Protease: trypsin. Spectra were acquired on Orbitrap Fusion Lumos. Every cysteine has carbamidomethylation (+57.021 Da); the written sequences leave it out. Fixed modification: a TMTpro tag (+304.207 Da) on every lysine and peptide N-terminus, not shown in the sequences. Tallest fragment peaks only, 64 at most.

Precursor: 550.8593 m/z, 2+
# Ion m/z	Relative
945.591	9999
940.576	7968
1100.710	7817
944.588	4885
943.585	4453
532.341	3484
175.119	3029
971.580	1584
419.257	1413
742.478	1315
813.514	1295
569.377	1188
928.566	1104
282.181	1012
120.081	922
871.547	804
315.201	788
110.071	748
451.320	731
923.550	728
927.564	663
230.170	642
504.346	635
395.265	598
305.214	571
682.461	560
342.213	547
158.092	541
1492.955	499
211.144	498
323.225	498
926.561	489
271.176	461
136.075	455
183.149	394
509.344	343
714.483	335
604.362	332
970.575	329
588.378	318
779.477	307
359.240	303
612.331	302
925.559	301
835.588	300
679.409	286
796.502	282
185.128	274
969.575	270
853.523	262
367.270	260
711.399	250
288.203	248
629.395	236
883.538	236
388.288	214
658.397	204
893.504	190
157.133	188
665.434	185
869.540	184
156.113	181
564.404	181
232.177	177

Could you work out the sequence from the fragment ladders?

Precursor: m/z 550.8593; charge: 2+; neutral mass: 1099.704 Da.

In the y series, reading runs from the C-terminus and begins at water plus a proton (19.018):
y1 175.119: +156.101 = R
y2 288.203: +113.084 = L/I
y3 359.240: +71.037 = A
y5 569.377: +210.137 = a gap that could be L/I + P
y6 682.461: +113.084 = L/I
Whole peptide (MH+) minus the last y ion: 418.25 = N with the terminal +304.21

b series read N-terminus first; origin at a proton (1.007):
b1 419.257: +418.250 = N with the terminal +304.21
b2 532.341: +113.084 = L/I
b3 629.395: +97.054 = P
b4 742.478: +113.083 = L/I
b5 813.514: +71.036 = A
The last b ion falls 269.19 short of MH+ minus water, which corresponds to a gap that could be L/I + R

Peptide match NLPLALR; calc. mass 1099.704 Da. Caveat: nothing in these steps tells L from I.

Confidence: firm
Assignments:
| m/z | ion |
|---|---|
| 175.12 | y1 |
| 288.20 | y2 |
| 359.24 | y3 |
| 569.38 | y5 |
| 682.46 | y6 |
| 419.26 | b1 |
| 532.34 | b2 |
| 629.40 | b3 |
| 742.48 | b4 |
| 813.51 | b5 |
| 158.09 | y1-NH3 |
| 271.18 | y2-NH3 |
| 342.21 | y3-NH3 |
| 665.43 | y6-NH3 |
| 504.35 | a2 |
| 714.48 | a4 |
| 1100.71 | p |
| 282.18 | internal-PLA |
| 395.27 | internal-LPLA |
| 305.21 | tag ion |